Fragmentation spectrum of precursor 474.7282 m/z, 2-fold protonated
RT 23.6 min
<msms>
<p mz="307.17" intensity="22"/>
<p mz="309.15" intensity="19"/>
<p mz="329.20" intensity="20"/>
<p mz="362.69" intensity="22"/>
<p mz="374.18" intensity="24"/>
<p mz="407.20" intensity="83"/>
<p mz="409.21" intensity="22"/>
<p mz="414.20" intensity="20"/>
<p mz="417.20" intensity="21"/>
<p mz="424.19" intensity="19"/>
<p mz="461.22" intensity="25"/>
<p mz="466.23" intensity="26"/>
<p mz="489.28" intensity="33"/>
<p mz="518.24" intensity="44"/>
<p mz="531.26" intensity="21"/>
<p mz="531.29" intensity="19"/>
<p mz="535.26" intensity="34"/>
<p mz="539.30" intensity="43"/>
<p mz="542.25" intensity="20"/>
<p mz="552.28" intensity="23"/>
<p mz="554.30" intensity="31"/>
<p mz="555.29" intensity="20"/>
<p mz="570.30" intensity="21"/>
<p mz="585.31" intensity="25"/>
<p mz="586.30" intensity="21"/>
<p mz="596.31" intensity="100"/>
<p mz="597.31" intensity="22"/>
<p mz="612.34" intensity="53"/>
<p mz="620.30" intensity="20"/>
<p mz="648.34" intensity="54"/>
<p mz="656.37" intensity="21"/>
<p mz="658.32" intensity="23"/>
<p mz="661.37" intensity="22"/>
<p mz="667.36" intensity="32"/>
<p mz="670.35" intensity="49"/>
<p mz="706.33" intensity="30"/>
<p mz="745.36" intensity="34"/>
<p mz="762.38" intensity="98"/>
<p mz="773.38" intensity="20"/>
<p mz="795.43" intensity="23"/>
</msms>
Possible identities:
#1 DANLQMEK, fairly high
Modified residues: none
Chemical formula: C38H65N11O15S
Calculated monoisotopic mass: 947.4382 Da
Explained peaks:
ion	m/z
y3+	407.20
b4+	414.20
y4+	535.26
b5+	542.25
y5+	648.34
y6-NH3+	745.36
y6+	762.38

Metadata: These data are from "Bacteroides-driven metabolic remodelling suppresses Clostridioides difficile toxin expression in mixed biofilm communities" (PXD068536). Species sampled: Phocaeicola dorei CL02T00C15. The sample: strain: CL02T00C15; medium: SAB+ broth. Protein digestion was performed with trypsin. Tandem mass spectra were obtained on timsTOF Pro.